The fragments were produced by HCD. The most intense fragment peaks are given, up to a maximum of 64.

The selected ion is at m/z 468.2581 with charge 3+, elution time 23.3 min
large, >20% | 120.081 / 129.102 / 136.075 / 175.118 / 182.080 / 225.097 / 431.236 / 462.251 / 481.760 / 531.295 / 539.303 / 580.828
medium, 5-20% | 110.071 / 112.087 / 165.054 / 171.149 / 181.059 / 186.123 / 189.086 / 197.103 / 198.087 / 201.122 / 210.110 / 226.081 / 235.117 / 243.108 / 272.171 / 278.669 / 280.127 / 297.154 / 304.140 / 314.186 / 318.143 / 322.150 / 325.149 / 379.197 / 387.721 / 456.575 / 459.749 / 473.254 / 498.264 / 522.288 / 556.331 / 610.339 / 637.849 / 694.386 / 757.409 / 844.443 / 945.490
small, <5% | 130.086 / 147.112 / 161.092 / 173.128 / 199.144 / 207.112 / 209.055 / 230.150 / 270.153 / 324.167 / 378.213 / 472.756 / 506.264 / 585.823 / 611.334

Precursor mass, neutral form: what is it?
1401.752 Da, found by subtracting 1.00728 from the m/z and multiplying the difference by 3.

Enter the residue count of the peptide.
It has 12 residues.

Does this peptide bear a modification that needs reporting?
None.

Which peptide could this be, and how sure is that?
1) QNVVTSFAPQRR, 0.99

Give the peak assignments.
immonium R-NH3 = 112.087 | immonium F = 120.081 | internal TS-CO = 161.092 | internal VV-CO = 171.149 | internal VT-CO = 173.128 | y1 = 175.118 | internal TS = 189.086 | internal VV = 199.144 | internal VT = 201.122 | b2-H2O = 225.097 | b2-NH3 = 226.081 | b2 = 243.108 | y4-NH3++ = 270.153 | y4++ = 278.669 | internal APQ = 297.154 | y5++ = 314.186 | b3-H2O = 324.167 | b3-NH3 = 325.149 | y6++ = 387.721 | y7++ = 431.236 | precursor-H2O+++ = 462.251 | y8-H2O++ = 472.756 | y8++ = 481.760 | y9-H2O++ = 522.288 | y9++ = 531.295 | y4-NH3 = 539.303 | y4 = 556.331 | y10++ = 580.828 | y5-NH3 = 610.339 | y11++ = 637.849 | y6-NH3 = 757.409 | y7-NH3 = 844.443 | y8-NH3 = 945.490

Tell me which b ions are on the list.
b2.

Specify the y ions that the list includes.
y1, y4, y5, y6, y7, y8, y9, y10 and y11.